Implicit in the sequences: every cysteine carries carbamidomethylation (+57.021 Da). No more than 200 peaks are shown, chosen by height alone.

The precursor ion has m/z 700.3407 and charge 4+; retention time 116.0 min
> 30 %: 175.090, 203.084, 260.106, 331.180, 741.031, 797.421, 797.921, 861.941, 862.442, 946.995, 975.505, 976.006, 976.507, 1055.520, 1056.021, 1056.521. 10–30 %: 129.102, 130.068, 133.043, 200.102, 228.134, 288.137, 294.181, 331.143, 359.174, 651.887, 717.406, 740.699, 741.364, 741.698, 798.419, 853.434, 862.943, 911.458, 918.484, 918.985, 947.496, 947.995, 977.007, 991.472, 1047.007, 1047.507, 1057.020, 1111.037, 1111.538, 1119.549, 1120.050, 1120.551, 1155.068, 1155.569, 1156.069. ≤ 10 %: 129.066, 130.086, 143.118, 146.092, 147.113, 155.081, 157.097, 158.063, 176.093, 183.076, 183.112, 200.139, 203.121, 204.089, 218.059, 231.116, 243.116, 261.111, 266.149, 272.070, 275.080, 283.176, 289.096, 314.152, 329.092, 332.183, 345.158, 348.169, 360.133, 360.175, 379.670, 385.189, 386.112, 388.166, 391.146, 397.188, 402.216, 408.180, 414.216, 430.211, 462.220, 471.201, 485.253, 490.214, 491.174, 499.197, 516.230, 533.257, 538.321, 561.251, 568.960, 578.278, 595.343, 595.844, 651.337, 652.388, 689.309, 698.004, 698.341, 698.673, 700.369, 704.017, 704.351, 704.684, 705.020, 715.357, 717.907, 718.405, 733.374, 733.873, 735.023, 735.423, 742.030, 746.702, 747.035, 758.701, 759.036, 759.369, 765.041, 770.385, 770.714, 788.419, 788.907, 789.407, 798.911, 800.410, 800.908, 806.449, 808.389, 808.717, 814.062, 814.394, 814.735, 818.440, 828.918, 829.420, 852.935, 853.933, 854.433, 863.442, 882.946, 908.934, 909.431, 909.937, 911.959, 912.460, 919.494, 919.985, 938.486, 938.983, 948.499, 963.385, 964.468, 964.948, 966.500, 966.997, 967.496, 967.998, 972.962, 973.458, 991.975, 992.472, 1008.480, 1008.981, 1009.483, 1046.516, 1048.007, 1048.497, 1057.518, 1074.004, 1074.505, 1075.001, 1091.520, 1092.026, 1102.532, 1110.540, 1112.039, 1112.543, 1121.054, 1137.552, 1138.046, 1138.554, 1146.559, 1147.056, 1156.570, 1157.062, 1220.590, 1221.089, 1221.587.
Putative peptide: MAGVMAQCGGLECMLNRLAGIRDFK
Posterior probability: 99%
Close rivals: nothing close
Monoisotopic mass: 2797.3318 Da
Share of listed intensity explained: 79%
Cleavages seen: 18 of 24
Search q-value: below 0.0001
Neutral mass: 2797.334 Da
Peak assignments: 129.066 AG internal | 129.102 y1-H2O | 130.086 y1-NH3 | 133.043 imm. C(cam) | 147.113 y1 | 157.097 GV internal | 175.090 a2 | 176.093 a2 M+1 | 200.102 AQ internal | 200.139 LN-CO internal | 203.084 b2 | 203.121 VM-CO internal | 204.089 b2 M+1 | 218.059 CG internal | 228.134 LN internal | 231.116 VM internal | 260.106 b3 | 261.111 b3 M+1 | 275.080 CGG internal | 288.137 GVM internal | 289.096 QC internal | 294.181 y2 | 331.143 MAQ internal | 331.180 a4 | 332.183 a4 M+1 | 359.174 b4 | 360.133 AQC internal | 360.175 b4 M+1 | 388.166 CGGL internal | 430.211 VMAQ internal | 462.220 a5 | 490.214 b5 | 491.174 MAQC internal | 533.257 a6 | 538.321 y9^2 | 561.251 b6 | 595.343 y10^2 | 595.844 y10^2 M+1 | 651.887 y11^2 | 652.388 y11^2 M+1 | 689.309 b7 | 704.017 y18^3 | 704.351 y18^3 M+1 | 704.684 y18^3 M+2 | 705.020 y18^3 M+3 | 717.406 y12^2 | 717.907 y12^2 M+1 | 718.405 y12^2 M+2 | 746.702 y19^3 | 747.035 y19^3 M+1 | 770.385 y20^3 | 770.714 y20^3 M+1 | 788.419 y13-H2O^2 | 788.907 y13-NH3^2 | 789.407 y13-NH3^2 M+1 | 797.421 y13^2 | 797.921 y13^2 M+1 | 798.419 y13^2 M+2 | 806.449 y7 | 814.062 y21^3 | 814.394 y21^3 M+1 | 814.735 y21^3 M+2 | 852.935 y14-H2O^2 | 853.434 y14-NH3^2 | 853.933 y14-NH3^2 M+1 | 854.433 y14-NH3^2 M+2 | 861.941 y14^2 | 862.442 y14^2 M+1 | 862.943 y14^2 M+2 | 863.442 y14^2 M+3 | 918.484 y15^2 | 918.985 y15^2 M+1 | 919.494 y15^2 M+2 | 938.486 y16-NH3^2 | 938.983 y16-NH3^2 M+1 | 946.995 y16^2 | 947.496 y16^2 M+1 | 947.995 y16^2 M+2 | 948.499 y16^2 M+3 | 963.385 b10 | 966.500 y17-H2O^2 | 966.997 y17-NH3^2 | 967.496 y17-NH3^2 M+1 | 967.998 y17-NH3^2 M+2 | 975.505 y17^2 | 976.006 y17^2 M+1 | 976.507 y17^2 M+2 | 977.007 y17^2 M+3 | 1046.516 y18-H2O^2 | 1047.007 y18-NH3^2 | 1047.507 y18-NH3^2 M+1 | 1048.007 y18-NH3^2 M+2 | 1055.520 y18^2 | 1056.021 y18^2 M+1 | 1056.521 y18^2 M+2 | 1057.020 y18^2 M+3 | 1110.540 y19-H2O^2 | 1111.037 y19-NH3^2 | 1111.538 y19-NH3^2 M+1 | 1112.039 y19-NH3^2 M+2 | 1112.543 y19-NH3^2 M+3 | 1119.549 y19^2 | 1120.050 y19^2 M+1 | 1120.551 y19^2 M+2 | 1121.054 y19^2 M+3 | 1146.559 y20-NH3^2 | 1147.056 y20-NH3^2 M+1 | 1155.068 y20^2 | 1155.569 y20^2 M+1 | 1156.069 y20^2 M+2 | 1156.570 y20^2 M+3 | 1220.590 y21^2 | 1221.089 y21^2 M+1 | 1221.587 y21^2 M+2

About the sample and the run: Cleaved with trypsin. MS2 spectra: HCD, acquired on Orbitrap Exploris 480.